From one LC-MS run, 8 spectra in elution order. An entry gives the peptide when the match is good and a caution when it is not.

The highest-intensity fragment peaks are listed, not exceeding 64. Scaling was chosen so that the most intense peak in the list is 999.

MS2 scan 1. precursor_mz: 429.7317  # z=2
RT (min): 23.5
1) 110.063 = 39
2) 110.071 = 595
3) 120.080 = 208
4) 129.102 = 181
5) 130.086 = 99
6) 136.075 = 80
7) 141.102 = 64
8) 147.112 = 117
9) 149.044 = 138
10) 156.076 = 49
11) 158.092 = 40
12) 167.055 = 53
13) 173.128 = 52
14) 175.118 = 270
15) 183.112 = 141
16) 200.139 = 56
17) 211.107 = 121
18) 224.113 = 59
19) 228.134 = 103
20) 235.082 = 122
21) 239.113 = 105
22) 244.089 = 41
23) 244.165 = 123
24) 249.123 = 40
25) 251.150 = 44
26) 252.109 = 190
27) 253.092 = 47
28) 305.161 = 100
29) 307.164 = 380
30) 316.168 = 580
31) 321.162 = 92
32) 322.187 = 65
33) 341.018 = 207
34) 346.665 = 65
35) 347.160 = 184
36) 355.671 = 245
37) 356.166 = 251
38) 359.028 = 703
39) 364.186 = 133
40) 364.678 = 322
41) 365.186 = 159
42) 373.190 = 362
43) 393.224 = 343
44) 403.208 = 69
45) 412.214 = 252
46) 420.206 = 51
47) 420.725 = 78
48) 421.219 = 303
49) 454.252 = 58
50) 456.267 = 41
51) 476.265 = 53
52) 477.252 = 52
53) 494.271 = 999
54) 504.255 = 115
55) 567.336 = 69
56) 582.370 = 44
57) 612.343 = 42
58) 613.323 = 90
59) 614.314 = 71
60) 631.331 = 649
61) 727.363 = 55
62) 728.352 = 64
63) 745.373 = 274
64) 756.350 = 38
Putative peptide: INHTAFR - secure
Assignments:
- 110.071: imm H
- 120.080: imm F
- 158.092: y1-NH3
- 175.118: y1
- 200.139: a2
- 211.107: b2-NH3
- 224.113: NH-CO internal
- 228.134: b2
- 239.113: HT internal
- 252.109: NH internal
- 305.161: y2-NH3
- 307.164: y5-H2O(2+)
- 316.168: y5(2+)
- 322.187: y2
- 364.186: y6-H2O(2+)
- 364.678: y6-NH3(2+)
- 373.190: y6(2+)
- 393.224: y3
- 420.725: precursor-H2O(2+)
- 421.219: precursor-NH3(2+)
- 476.265: y4-H2O
- 494.271: y4
- 613.323: y5-H2O
- 631.331: y5
- 727.363: y6-H2O
- 728.352: y6-NH3
- 745.373: y6

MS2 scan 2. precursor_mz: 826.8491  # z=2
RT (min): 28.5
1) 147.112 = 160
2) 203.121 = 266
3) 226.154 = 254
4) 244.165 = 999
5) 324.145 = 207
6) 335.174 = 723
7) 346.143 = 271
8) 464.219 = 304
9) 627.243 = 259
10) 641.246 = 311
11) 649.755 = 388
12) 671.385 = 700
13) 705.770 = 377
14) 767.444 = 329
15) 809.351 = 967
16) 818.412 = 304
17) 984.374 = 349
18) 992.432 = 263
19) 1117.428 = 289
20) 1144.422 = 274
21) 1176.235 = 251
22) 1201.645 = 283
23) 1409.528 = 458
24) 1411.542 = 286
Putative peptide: C(+57.02)DRFEFEC(+57.02)HQPK - probable
Assignments:
- 147.112: y1
- 226.154: y2-H2O
- 244.165: y2
- 464.219: y7-H2O(2+)
- 641.246: b9(2+)
- 984.374: b7
- 1144.422: b8
- 1409.528: b10

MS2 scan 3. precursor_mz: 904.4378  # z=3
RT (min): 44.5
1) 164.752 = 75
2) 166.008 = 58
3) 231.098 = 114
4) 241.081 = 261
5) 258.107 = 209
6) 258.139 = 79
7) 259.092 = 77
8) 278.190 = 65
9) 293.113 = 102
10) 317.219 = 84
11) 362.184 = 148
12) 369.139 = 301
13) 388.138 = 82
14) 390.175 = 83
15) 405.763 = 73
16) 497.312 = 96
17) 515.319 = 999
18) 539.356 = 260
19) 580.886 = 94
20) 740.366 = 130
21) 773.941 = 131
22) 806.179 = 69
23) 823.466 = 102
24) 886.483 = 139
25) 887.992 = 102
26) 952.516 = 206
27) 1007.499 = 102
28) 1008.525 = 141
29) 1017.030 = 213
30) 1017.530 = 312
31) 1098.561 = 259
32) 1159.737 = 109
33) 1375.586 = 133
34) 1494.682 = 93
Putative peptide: EEQEYEEEVEEEPRPAAKPPVVK - probable
Assignments:
- 231.098: a2
- 241.081: b2-H2O
- 258.107: EQ internal
- 259.092: b2
- 293.113: EY internal
- 369.139: b3-H2O
- 388.138: EEE internal
- 539.356: y5
- 773.941: y14(2+)
- 823.466: y15(2+)
- 887.992: y16(2+)
- 952.516: y17(2+)
- 1008.525: y18-NH3(2+)
- 1017.030: y18(2+)
- 1017.530: y18(2+) iso1
- 1098.561: y19(2+)
- 1159.737: y11

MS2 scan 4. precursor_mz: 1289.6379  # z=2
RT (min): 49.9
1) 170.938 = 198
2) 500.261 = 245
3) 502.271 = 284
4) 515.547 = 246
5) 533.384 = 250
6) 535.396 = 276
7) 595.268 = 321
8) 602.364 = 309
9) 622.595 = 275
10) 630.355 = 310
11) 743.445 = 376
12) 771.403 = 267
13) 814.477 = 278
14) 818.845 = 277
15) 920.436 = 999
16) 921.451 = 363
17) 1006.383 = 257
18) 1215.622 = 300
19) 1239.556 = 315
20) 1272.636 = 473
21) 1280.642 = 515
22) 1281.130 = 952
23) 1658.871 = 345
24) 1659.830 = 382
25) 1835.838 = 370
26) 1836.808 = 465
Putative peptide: KPYQLIAQDNETEKPIDSETKM - uncertain
Assignments:
- 595.268: y5
- 602.364: a5
- 630.355: b5
- 743.445: b6
- 814.477: b7
- 920.436: y8
- 1280.642: precursor-H2O(2+)
- 1281.130: precursor-NH3(2+)
- 1658.871: b14
- 1835.838: y16

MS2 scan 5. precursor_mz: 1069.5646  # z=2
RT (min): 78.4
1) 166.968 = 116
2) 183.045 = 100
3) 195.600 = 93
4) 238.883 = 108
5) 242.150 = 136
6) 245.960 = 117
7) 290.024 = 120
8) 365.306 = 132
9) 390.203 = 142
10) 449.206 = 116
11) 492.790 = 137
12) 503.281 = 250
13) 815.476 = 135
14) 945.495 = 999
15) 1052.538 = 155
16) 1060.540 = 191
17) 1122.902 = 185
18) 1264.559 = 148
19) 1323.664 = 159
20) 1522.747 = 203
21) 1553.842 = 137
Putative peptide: YRGEYKDNALLAQLIQDK - uncertain
Assignments:
- 390.203: y3
- 503.281: y4
- 815.476: y7
- 1060.540: precursor-H2O(2+)
- 1323.664: b11
- 1522.747: b13

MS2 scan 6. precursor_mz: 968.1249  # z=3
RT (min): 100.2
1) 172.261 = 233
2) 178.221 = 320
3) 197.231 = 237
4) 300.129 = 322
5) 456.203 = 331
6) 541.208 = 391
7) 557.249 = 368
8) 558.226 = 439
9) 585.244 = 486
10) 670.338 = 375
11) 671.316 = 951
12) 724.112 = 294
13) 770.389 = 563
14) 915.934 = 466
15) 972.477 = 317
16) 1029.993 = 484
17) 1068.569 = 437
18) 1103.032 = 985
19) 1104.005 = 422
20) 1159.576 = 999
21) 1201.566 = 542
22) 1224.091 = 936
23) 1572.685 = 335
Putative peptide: GNFHEIFNLTENERPLAVC(+57.02)ENGWR - probable
Assignments:
- 456.203: b4
- 557.249: a5
- 585.244: b5
- 670.338: y11-H2O(2+)
- 915.934: y15(2+)
- 972.477: y16(2+)
- 1103.032: y18(2+)
- 1159.576: y19(2+)
- 1224.091: y20(2+)

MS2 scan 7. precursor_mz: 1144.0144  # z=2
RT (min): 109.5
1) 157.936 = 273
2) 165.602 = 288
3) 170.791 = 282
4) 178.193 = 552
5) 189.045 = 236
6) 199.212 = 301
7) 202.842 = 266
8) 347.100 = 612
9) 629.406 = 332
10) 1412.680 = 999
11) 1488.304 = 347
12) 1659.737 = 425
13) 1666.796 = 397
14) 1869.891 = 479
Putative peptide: AC(+57.02)DAPISC(+57.02)PLGEEEYTFSLK - uncertain
Assignments:
- 347.100: b3
- 1412.680: y12
- 1659.737: y14
- 1869.891: y16

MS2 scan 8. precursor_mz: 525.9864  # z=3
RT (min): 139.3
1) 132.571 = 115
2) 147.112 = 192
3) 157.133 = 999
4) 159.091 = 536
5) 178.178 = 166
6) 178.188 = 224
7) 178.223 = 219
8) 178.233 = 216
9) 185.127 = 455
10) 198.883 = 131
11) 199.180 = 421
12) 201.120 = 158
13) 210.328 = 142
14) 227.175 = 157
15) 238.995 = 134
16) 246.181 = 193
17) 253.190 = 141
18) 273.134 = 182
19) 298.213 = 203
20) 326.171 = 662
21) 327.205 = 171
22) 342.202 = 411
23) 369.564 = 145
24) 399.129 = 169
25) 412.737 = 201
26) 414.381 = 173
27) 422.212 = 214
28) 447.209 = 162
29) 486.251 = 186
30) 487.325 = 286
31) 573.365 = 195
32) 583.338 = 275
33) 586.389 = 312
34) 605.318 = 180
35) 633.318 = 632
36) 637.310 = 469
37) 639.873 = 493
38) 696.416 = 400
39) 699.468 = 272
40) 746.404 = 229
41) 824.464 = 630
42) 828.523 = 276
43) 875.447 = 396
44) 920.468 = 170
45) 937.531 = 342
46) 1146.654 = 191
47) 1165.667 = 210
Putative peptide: ALILDIIHNIDVVK - secure
Assignments:
- 147.112: y1
- 157.133: a2
- 185.127: b2
- 246.181: y2
- 298.213: b3
- 342.202: ILD internal
- 412.737: y7(2+)
- 573.365: y5
- 583.338: y10(2+)
- 639.873: y11(2+)
- 696.416: y12(2+)
- 824.464: y7
- 937.531: y8
- 1165.667: y10
Probably co-isolated: MRPTFLEIVNLLK/3 at m/z 525.31, with b4 486.251, y4 487.325, y5 586.389, b5 633.318, b6 746.404, y7 828.523, b7 875.447

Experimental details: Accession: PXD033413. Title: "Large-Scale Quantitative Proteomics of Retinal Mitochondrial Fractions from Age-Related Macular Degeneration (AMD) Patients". The sample originates from Homo sapiens. Recorded for this sample: material: retinal pigment epithelium, organelle-enriched fraction; clinical group: early AMD (Minnesota Grading System stage 2). Proteolysis was carried out with trypsin. The instrument used was Orbitrap Fusion Lumos.